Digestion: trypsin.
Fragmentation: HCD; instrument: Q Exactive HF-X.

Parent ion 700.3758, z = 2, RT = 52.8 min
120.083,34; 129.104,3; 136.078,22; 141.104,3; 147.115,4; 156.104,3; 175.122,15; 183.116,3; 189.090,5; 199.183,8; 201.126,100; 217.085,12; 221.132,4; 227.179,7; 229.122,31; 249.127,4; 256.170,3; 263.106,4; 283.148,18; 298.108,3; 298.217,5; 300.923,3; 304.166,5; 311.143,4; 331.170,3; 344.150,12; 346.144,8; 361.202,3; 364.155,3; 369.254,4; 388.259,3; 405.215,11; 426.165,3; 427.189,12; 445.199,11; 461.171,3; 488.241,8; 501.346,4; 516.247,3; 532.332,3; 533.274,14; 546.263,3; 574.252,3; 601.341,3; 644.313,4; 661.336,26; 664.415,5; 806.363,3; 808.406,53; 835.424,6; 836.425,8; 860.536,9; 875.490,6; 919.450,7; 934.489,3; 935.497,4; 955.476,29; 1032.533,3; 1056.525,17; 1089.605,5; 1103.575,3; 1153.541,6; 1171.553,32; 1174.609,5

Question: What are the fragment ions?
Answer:
ion	m/z
imm F	120.083
y1-H2O	129.104
imm Y	136.078
y1	147.115
a2	283.148
b2	311.143
y3	388.259
b3	426.165
y4	501.346
y5	664.415
y7	860.536
y9	1089.605

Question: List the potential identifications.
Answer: YFDNPVYIQIK [0.99]
Looks chimeric with: DIDTFFQQTER (2+, m/z 700.34): y1 175.122, b2 229.122, y2 304.166, b3 344.150, y3 405.215, b4 445.199, y4 533.274, y5 661.336, y6 808.406, y7 955.476, y8 1056.525, y9 1171.553